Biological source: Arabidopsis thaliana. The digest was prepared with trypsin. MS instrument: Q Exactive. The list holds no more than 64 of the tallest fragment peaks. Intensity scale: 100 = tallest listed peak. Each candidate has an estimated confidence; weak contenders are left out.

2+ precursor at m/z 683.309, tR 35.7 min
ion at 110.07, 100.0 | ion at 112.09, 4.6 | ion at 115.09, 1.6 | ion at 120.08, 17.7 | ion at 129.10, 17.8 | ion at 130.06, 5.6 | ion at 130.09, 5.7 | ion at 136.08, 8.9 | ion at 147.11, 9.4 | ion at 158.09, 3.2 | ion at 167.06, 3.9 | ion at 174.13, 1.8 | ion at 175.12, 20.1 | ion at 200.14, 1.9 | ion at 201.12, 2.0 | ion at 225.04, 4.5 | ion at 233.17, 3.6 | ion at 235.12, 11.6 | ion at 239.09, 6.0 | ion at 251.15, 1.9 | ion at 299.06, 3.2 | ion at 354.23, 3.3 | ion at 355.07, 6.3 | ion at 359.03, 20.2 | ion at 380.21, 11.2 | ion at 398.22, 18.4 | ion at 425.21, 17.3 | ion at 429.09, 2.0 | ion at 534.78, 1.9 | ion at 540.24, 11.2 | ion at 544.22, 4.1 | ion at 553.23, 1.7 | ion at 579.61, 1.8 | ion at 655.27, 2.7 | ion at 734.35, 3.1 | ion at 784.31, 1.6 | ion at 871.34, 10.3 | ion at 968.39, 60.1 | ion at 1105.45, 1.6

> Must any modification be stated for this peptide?
Nope.

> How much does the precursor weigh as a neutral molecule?
(m/z − 1.00728) × 2 = 1364.603 Da.

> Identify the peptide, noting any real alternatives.
* FLHPSEDDSYR: 99%

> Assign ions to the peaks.
imm. H 110.07, imm. R-NH3 112.09, imm. F 120.08, imm. Y 136.08, y1-NH3 158.09, y1 175.12, a2 233.17, int. HP 235.12, int. LH 251.15, b3-H2O 380.21, b3 398.22, y3 425.21, y4 540.24, y9-H2O 2+ 544.22, y9 2+ 553.23, y5 655.27, y6 784.31, y7 871.34, y8 968.39, y9 1105.45

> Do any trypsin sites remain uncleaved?
No, none.

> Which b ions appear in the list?
b3.

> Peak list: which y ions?
y1, y3, y4, y5, y6, y7, y8 and y9.

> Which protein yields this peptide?
F14J16.7 (Q9LG30), residues 138 to 148 (shared; other genes: 1).